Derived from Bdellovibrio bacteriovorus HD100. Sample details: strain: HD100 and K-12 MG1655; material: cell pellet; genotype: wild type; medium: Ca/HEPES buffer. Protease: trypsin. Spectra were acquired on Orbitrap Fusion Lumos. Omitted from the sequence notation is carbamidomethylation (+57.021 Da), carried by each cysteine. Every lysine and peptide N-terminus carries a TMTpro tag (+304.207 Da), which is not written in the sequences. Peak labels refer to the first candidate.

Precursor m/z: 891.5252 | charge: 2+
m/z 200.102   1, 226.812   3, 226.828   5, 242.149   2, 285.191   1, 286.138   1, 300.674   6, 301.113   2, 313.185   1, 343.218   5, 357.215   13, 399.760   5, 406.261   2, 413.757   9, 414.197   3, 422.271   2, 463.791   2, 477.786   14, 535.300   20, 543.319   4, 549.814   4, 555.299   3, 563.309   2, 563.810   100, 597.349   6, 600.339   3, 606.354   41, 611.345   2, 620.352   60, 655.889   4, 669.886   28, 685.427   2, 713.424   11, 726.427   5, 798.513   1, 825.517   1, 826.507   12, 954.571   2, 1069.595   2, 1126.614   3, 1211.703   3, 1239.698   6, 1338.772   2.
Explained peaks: b_1 at 406.261 | b_2 at 543.319 | b_3 at 600.339 | b_4 at 713.424 | b_5 at 826.507 | b_6 at 954.571 | b_7 at 1069.595 | b_7++ at 535.300 | b_8 at 1126.614 | b_8++ at 563.810 | b_9 at 1239.698 | b_9++ at 620.352 | b_10 at 1338.772 | b_10++ at 669.886 | b_11++ at 726.427 | y_3-H2O at 242.149 | y_4-H2O at 313.185 | b_8-NH3++ at 555.299 | b_9-H2O++ at 611.345 | a_4 at 685.427 | a_5 at 798.513 | a_9 at 1211.703 | internal AGA at 200.102 | internal DGL at 286.138 | internal QDG at 301.113 | internal IQDG at 414.197
Possible identities:
1. THGLIQDGLVLAGAL | almost certain
Calculated monoisotopic mass: 1781.0372 Da
Share of listed intensity explained: 70%
Species: Bdellovibrio bacteriovorus
Observed mass: 1781.036 Da
Residues the ladder does not order: A12-L15